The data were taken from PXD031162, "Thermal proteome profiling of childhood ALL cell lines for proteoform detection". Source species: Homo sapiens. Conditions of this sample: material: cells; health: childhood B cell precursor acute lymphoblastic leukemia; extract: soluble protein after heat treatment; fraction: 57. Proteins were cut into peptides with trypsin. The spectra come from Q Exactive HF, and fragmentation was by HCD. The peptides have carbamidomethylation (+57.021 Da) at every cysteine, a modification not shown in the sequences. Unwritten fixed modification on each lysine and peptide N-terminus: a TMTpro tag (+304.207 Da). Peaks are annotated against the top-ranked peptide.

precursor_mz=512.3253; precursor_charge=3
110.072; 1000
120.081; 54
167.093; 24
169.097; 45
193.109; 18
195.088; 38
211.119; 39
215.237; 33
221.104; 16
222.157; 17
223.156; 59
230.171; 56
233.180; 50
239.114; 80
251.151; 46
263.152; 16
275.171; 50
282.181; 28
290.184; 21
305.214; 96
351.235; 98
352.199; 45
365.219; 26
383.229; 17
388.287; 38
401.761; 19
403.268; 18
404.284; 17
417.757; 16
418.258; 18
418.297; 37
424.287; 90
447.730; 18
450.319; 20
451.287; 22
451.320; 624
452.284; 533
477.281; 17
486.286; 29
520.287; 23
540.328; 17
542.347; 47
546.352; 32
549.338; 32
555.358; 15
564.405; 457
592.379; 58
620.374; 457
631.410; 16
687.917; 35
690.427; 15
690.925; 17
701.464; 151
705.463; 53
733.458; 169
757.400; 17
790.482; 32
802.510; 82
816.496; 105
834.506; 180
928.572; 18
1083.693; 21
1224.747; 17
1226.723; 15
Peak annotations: 451.32: y1 | 564.41: y2 | 701.46: y3 | 351.24: y3²⁺ | 802.51: y4 | 401.76: y4²⁺ | 1083.69: y7 | 542.35: y7²⁺ | 452.28: b1 | 549.34: b2 | 620.37: b3 | 733.46: b4 | 834.51: b5 | 486.29: b6²⁺ | 816.50: b5-H2O | 477.28: b6-H2O²⁺ | 424.29: a1 | 592.38: a3 | 705.46: a4 | 169.10: internal-PA | 211.12: internal-TH-CO | 221.10: internal-TH-H2O | 223.16: internal-HL-CO | 239.11: internal-TH | 251.15: internal-HL | 282.18: internal-PAI | 352.20: internal-ITH | 383.23: internal-PAIT | 520.29: internal-PAITH | 110.07: immonium H | 120.08: immonium F | 305.21: tag ion
Peptide: FPAITHLK (confident, 99%)
Mods: only the fixed ones; Elemental formula: C61[13C]14H121N13[15N]4O16; Theoretical neutral mass: 1533.9528 Da; Bonds covered: 7 of 7; Source protein: Mediator of RNA polymerase II transcription subunit 16 (MED16, Q9Y2X0); Residues: 277-284; Protein's organism: Homo sapiens; Order not fixed by the main ion series: none